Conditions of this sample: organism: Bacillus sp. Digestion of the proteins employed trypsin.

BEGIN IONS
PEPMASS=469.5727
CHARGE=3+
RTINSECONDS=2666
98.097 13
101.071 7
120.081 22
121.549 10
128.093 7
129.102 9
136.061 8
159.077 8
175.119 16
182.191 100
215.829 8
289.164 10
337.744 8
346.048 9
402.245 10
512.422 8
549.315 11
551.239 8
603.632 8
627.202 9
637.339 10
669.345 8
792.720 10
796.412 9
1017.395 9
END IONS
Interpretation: GTIQNQESFLNR
Posterior probability: 90%
Modified residues: none
Elemental formula: C59H95N19O21
Mass error: +0.9 ppm
Share of listed intensity explained: 25%
Backbone bonds with an ion: 5 of 11
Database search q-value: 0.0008
Order not fixed by the main ion series: G1-T2, I3-S8
Labelled peaks: [(101.071, "immonium Q"), (120.081, "immonium F"), (159.077, "b_2"), (175.119, "y_1"), (289.164, "y_2"), (402.245, "y_3"), (549.315, "y_4")]